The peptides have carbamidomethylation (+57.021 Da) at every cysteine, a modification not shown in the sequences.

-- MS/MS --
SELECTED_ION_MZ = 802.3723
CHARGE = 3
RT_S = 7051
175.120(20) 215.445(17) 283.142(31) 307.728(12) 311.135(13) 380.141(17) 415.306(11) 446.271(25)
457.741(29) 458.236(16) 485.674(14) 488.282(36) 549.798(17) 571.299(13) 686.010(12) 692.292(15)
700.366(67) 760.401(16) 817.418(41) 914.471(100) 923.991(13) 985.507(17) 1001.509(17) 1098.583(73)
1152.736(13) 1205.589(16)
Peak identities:
175.120  y1
283.142  a2
311.135  b2
488.282  y4
549.798  y10^2
700.366  y6
1001.509  y9
1098.583  y10
Best match: YFTDDTQYLCPSTLPDALER
Confidence: 90%
Chemical formula: C106H157N25O37S; Intensity explained: 41%; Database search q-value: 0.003; Organism: Cupriavidus metallidurans; Stretches of unproven order: Y1-F2, T3-C10, S12-L14, P15-D16, A17-E19

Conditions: Biological source: Cupriavidus metallidurans CH34. Sample conditions: medium: Tris-buffered mineral salt medium with sodium gluconate. Digest: trypsin. Spectra from Orbitrap Exploris 480, fragmentation method HCD.